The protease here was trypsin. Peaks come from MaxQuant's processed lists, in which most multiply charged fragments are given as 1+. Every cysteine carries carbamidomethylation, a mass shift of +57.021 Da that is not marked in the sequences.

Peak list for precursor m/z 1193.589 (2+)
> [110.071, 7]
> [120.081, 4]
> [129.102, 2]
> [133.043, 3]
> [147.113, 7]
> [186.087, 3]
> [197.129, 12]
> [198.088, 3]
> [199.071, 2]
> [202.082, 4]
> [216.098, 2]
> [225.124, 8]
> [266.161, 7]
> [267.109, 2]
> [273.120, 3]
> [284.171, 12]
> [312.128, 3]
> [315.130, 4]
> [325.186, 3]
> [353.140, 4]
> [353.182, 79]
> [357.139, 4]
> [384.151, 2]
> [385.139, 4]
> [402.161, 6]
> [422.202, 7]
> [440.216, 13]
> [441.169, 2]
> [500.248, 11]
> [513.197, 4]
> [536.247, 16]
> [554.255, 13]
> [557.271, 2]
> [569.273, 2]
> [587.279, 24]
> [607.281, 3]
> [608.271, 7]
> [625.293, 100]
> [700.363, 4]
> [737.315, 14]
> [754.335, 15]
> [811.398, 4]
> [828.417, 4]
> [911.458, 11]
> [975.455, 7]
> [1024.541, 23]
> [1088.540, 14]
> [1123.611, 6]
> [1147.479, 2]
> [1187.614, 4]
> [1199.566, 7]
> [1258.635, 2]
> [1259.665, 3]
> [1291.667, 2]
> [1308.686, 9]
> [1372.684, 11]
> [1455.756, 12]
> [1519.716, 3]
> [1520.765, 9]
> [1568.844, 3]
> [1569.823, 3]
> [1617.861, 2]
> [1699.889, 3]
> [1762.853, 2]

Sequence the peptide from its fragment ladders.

The precursor m/z of 1193.589 at charge 2+ translates to a neutral mass of 2385.163 Da.

The y series is read from the C-terminus and starts from water plus a proton (19.018):
y1 147.113: +128.095 = K
y2 284.171: +137.058 = H
y4 500.248: +216.077 = a gap that could be D + T, or E + S
y5 587.279: +87.031 = S
y6 700.363: +113.084 = L/I
y7 828.417: +128.054 = Q
y8 975.455: +147.038 = M(+15.99)
y9 1088.540: +113.085 = L/I
y10 1187.614: +99.074 = V
y11 1258.635: +71.021 = A
y12 1372.684: +114.049 = N
Between the last y ion and the whole peptide (MH+): 1013.49 = an unresolved gap

b series from the N-terminal end, starting value H+ (1.007):
b 225.124: +224.117 = an unresolved gap
b 353.182: +128.058 = Q
b 440.216: +87.034 = S
b 554.255: +114.039 = N
b 625.293: +71.038 = A
b 754.335: +129.042 = E
b 1199.566: +445.231 = an unresolved gap

Given the precursor mass, the b ion at 754.335 and the y ion at 1372.684 break bonds that are 260.16 apart: a gap that could be F + L/I

What the steps support is {224.117}QSNAE{260.16}NAVLM[+15.9949]QLS{216.077}HK; they leave the rest open. L is written for L/I.

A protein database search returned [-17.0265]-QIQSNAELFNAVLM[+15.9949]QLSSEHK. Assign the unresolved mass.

224.117: [-17.0265]-QI, 224.116 by calculation
260.16: LF, 260.152 by calculation
216.077: SE, 216.075 by calculation
Whole peptide: calculated 2385.163 Da, measured 2385.163.

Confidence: 0.99
Explained peaks: 110.071 is immonium H; 120.081 is immonium F; 129.102 is y1-H2O; 147.113 is y1; 186.087 is int NA; 197.129 is a2; 198.088 is int QS-H2O; 202.082 is int SN; 216.098 is int QS; 225.124 is b2; 266.161 is y2-H2O; 267.109 is int EH; 273.120 is int SNA; 284.171 is y2; 315.130 is int NAE; 325.186 is a3; 353.182 is b3; 402.161 is int SNAE; 422.202 is b4-H2O; 440.216 is b4; 441.169 is int SSEH; 500.248 is y4; 536.247 is b5-H2O; 554.255 is b5; 569.273 is y5-H2O; 587.279 is y5; 607.281 is b6-H2O; 608.271 is b6-NH3; 625.293 is b6; 700.363 is y6; 737.315 is b7-NH3; 754.335 is b7; 811.398 is y7-NH3; 828.417 is y7; 911.458 is y8-CH4SO; 975.455 is y8; 1024.541 is y9-CH4SO; 1088.540 is y9; 1123.611 is y10-CH4SO; 1187.614 is y10; 1199.566 is b11; 1258.635 is y11; 1308.686 is y12-CH4SO; 1372.684 is y12; 1455.756 is y13-CH4SO; 1568.844 is y14-CH4SO